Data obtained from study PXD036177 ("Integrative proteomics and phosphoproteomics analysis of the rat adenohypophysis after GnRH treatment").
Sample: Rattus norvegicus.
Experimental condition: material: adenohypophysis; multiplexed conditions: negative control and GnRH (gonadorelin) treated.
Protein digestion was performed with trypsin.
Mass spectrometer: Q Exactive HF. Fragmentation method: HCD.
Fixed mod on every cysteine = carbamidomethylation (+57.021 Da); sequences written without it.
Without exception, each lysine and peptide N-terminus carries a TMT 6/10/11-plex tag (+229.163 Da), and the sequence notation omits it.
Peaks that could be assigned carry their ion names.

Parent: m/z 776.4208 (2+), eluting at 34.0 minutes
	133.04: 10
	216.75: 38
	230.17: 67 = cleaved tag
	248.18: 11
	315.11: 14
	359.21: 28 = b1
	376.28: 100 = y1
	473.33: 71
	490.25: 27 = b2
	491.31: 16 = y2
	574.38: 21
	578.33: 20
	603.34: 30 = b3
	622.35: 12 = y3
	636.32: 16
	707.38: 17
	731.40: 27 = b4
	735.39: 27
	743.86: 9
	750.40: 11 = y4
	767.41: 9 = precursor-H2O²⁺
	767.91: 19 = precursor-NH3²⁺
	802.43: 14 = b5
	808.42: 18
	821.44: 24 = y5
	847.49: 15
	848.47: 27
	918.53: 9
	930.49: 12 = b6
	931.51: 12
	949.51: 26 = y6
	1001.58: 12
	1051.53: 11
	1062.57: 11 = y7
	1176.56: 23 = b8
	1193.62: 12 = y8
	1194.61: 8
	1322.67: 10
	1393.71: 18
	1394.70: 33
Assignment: EMLQAQMDK
Reliability: 0.99
PTMs: only the fixed ones
Bond coverage: 8 of 8
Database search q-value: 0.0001
Observed mass: 1550.827 Da
Order taken from the database: none